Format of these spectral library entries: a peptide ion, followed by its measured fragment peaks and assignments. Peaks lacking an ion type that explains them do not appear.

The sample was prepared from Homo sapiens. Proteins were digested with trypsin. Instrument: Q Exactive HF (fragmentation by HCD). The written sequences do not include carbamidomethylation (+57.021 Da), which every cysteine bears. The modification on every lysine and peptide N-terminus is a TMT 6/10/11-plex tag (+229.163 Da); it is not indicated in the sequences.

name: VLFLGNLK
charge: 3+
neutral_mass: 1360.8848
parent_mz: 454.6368
mz: [873.539, 759.497, 702.475, 660.424, 643.398, 603.403, 589.391, 586.377, 561.396, 489.360, 442.323, 414.328, 376.276, 329.239, 301.244, 230.170, 172.072, 120.081]
relInt: [4, 9, 9, 11, 22, 6, 68, 5, 20, 18, 100, 9, 76, 59, 22, 62, 5, 51]
annotation: ["b(6)", "b(5)", "b(4)", "y(4)", "y(4)-NH3", "y(3)", "b(3)", "y(3)-NH3", "a(3)", "y(2)", "b(2)", "a(2)", "y(1)", "b(1)", "a(1)", "intact tag", "internal-GN", "immonium F"]
Chance of being right: 0.99